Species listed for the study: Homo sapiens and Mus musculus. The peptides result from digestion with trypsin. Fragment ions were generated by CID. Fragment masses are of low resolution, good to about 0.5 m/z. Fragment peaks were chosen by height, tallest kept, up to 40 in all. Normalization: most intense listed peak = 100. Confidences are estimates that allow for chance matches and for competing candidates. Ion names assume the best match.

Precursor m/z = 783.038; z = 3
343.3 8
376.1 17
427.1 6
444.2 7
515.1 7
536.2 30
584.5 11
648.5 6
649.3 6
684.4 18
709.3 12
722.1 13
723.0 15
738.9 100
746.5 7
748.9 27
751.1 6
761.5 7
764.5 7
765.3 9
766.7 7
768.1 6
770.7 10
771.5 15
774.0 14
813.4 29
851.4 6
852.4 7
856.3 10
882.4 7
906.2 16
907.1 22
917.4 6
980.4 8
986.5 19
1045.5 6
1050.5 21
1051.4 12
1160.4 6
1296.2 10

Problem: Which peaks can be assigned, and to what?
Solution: 376.1 y1+, 536.2 y2+, 722.1 y3+, 851.4 y4+, 980.4 y5+, 709.3 b4+, 584.5 b8++, 684.4 b10++, 748.9 b11++, 813.4 b12++, 906.2 b13++, 986.5 b14++

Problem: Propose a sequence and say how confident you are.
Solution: [TMT6plex]-TFAC[Carbamidomethyl]ESELEAEEWC[Carbamidomethyl]K[TMT6plex]
Match confidence: secure

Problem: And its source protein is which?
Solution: Docking protein 6 (DOK6, Q6PKX4, Homo sapiens), residues 91 to 105; number of other genes with the same peptide: 1.